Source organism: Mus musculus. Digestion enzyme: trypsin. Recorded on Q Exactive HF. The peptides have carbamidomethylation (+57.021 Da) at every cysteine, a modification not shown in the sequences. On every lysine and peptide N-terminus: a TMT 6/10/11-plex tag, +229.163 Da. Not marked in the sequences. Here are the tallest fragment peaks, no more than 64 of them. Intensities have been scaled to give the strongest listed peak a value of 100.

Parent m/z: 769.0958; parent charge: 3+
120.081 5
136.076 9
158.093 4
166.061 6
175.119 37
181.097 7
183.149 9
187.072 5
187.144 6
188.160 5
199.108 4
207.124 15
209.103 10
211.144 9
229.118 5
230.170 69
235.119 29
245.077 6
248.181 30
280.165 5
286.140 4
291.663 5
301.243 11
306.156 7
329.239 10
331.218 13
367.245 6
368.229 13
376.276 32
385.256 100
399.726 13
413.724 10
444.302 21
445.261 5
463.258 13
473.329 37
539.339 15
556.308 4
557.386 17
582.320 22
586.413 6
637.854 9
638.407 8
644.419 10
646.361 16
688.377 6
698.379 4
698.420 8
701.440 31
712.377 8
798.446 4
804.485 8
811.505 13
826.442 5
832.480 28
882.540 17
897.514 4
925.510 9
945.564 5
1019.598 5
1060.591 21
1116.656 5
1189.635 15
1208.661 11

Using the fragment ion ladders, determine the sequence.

The precursor at m/z 769.0958 with charge 3+ has a neutral mass of 2304.266 Da.

The y-ion series, read from the C-terminus, with a start of 19.018 (water plus a proton):
y1 175.119: +156.101 = R
y3 385.256: +210.137 = a gap that fits L/I + P (order open)
y? 698.420: +313.164 = an open gap
y? 811.505: +113.085 = L/I
y? 882.540: +71.035 = A
y? 1019.598: +137.058 = H
y? 1116.656: +97.058 = P
End of the y ladder to MH+: 1188.62 = an open gap

b fragments, read from the N-terminus, starting with one proton (1.007):
b1 331.218: +330.211 = T with the terminal +229.16
b2 444.302: +113.084 = L/I
b3 557.386: +113.084 = L/I
b4 644.419: +87.033 = S
b5 701.440: +57.021 = G
b6 832.480: +131.040 = M
b7 945.564: +113.084 = L/I
b8 1060.591: +115.027 = D
b9 1189.635: +129.044 = E

So far the sequence reads TLLSGMLDEPHAL<313.164><210.137>R, with masses in place of the unread parts. Each L may be isoleucine.

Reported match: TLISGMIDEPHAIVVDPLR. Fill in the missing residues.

- VVD: calculated 313.164, observed 313.164
- PL: calculated 210.137, observed 210.137
Calculated mass 2304.271 Da; observed 2304.266 Da.

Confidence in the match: 0.99
Peak labels: y1-NH3 at 158.093, y1 at 175.119, int. PL-CO at 183.149, int. PH-CO at 207.124, int. HA at 209.103, int. PL at 211.144, int. ID at 229.118, tag ion at 230.170, int. PH at 235.119, int. DE at 245.077, y5-NH3^2 at 291.663, int. PHA at 306.156, b1 at 331.218, y3-H2O at 367.245, y3-NH3 at 368.229, y3 at 385.256, b2 at 444.302, b3 at 557.386, y5-NH3 at 582.320, b4 at 644.419, y6 at 698.420, b5 at 701.440, b11^2 at 712.377, a6 at 804.485, y7 at 811.505, b6 at 832.480, y8 at 882.540, b7 at 945.564, y9 at 1019.598, b8 at 1060.591, y10 at 1116.656, b9 at 1189.635